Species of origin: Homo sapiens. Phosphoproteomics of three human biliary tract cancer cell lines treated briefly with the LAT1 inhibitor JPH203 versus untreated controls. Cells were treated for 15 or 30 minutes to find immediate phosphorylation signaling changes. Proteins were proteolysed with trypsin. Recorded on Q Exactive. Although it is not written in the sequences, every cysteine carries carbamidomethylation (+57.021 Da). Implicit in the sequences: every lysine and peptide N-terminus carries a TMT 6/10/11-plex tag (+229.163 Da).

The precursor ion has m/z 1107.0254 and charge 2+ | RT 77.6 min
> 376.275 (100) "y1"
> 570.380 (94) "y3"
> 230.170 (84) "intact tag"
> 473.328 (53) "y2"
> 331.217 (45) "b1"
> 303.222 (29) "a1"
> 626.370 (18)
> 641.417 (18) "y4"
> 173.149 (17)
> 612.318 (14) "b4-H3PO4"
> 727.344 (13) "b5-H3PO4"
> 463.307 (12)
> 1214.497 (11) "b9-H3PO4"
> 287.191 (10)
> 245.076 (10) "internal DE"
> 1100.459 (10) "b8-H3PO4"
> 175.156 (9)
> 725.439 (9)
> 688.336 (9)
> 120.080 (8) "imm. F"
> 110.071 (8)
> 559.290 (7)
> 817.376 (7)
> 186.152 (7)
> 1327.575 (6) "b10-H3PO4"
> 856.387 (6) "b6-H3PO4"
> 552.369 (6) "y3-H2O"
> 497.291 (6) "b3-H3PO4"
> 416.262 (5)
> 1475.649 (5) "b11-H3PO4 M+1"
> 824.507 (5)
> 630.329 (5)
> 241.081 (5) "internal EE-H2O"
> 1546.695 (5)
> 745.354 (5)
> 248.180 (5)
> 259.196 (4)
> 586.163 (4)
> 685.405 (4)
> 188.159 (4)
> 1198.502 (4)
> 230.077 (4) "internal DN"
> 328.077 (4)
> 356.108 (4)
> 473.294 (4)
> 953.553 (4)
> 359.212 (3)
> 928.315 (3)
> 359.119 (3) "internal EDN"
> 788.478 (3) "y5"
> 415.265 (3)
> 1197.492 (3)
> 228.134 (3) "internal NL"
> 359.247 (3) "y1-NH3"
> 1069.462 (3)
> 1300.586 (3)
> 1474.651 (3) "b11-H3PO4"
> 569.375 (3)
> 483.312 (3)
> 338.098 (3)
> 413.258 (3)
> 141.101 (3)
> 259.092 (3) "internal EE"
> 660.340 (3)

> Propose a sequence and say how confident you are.
TPS[+79.9663]DDEEDNLFAPPK, firm

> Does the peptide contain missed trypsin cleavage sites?
Count: 0.

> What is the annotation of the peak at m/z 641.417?
m/z 641.417 represents y4, namely the last 4 residues (APPK), charge 1+.

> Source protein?
WASH complex subunit 2A (WASHC2A, Q641Q2), residues 331 to 345 (other genes whose proteins hold it: 1).